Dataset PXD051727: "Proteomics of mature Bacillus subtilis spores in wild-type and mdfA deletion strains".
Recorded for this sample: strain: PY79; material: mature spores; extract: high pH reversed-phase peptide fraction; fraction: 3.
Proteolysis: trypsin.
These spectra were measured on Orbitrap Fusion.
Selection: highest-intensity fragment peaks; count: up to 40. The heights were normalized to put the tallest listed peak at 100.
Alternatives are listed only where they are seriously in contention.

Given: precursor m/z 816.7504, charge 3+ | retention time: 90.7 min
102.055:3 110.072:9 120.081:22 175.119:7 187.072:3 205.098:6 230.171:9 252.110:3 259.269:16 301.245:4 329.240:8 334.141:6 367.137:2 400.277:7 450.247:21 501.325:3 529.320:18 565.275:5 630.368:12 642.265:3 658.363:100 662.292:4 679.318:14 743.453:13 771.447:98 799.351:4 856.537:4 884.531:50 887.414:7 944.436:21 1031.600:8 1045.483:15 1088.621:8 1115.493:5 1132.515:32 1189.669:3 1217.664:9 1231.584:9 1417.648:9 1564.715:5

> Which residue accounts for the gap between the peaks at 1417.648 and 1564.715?
The peaks are 147.067 apart, matching phenylalanine (F) with residue mass 147.068.

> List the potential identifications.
{"(tmt)-VAEEIIFGEVSTGAHNDFQR": "99%"}

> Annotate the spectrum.
658.363 -> b4, 771.447 -> b5, 884.531 -> b6, 1132.515 -> y10, 120.081 -> imm. F, 944.436 -> y8, 450.247 -> y3, 529.320 -> b3, 1045.483 -> y9, 679.318 -> y5, 743.453 -> a5, 630.368 -> a4, 1231.584 -> y11, 110.072 -> imm. H, 230.171 -> whole tag, 1417.648 -> y13, 1217.664 -> b9, 329.240 -> b1, 1031.600 -> b7, 1088.621 -> b8, 887.414 -> y7, 400.277 -> b2, 175.119 -> y1, 334.141 -> FGE internal, 205.098 -> FG internal, 565.275 -> y4, 1115.493 -> y10-NH3, 1564.715 -> y14, 301.245 -> a1, 799.351 -> y6-NH3, 662.292 -> y5-NH3, 856.537 -> a6, 187.072 -> GE internal, 102.055 -> imm. E, 1189.669 -> a9, 252.110 -> HN internal, 501.325 -> a3, 367.137 -> HND internal

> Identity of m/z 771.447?
m/z 771.447 represents b5, namely the first 5 residues (VAEEI), charge 1+.